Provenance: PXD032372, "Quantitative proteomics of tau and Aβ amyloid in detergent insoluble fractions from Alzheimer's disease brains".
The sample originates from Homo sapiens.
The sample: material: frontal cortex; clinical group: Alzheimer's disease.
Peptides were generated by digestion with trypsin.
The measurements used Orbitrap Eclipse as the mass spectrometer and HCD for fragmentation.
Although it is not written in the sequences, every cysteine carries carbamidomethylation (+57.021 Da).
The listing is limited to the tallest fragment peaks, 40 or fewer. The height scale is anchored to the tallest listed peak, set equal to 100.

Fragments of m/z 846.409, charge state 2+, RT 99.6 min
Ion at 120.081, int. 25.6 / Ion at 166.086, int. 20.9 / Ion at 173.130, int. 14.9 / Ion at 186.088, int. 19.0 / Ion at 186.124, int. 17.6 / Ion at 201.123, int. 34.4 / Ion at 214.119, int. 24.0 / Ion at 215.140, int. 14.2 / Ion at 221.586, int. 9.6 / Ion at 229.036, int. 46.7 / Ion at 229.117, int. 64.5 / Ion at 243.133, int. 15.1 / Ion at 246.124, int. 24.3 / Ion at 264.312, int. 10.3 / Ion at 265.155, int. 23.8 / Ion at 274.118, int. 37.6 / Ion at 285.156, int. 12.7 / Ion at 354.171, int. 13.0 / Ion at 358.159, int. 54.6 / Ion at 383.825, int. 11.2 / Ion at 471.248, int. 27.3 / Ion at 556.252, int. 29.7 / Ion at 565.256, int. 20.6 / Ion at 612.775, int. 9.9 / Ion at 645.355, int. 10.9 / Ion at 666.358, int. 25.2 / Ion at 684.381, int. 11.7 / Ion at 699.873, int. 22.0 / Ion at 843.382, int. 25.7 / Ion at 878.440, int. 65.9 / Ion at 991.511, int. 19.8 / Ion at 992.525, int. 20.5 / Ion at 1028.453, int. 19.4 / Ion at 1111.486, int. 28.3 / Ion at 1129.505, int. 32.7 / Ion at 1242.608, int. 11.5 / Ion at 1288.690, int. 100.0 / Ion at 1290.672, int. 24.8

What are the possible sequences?
VEELEDQGQTLANVF
Conf.: 0.99

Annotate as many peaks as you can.
120.081 → immonium F
166.086 → y1
201.123 → a2
229.117 → b2
265.155 → y2
285.156 → internal ANV
358.159 → b3
471.248 → b4
843.382 → b7
1028.453 → b9
1111.486 → b10-18
1129.505 → b10
1242.608 → b11